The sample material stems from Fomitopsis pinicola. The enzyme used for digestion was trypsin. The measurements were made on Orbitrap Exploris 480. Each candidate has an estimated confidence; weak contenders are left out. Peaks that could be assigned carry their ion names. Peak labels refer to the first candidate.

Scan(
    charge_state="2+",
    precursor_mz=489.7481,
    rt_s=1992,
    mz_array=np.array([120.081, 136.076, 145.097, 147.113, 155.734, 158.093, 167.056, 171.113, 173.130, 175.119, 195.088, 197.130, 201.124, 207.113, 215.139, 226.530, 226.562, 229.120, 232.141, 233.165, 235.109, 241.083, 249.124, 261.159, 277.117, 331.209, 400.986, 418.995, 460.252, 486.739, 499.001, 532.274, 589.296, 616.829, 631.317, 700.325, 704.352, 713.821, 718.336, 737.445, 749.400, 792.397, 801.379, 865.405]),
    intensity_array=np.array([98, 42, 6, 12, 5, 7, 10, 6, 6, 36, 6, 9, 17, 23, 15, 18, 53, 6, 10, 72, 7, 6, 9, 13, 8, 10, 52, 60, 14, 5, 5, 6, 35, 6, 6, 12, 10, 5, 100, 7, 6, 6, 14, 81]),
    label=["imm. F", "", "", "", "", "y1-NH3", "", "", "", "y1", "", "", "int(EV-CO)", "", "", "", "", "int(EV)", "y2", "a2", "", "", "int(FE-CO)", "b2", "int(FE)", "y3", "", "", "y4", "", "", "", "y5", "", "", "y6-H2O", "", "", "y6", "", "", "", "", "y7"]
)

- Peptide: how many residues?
  8 amino acid residues.

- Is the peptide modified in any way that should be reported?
  No, none.

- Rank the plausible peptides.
  IFEEEVGR
Reliability: near certain, 99%

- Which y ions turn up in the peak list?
  y1, y2, y3, y4, y5, y6 and y7.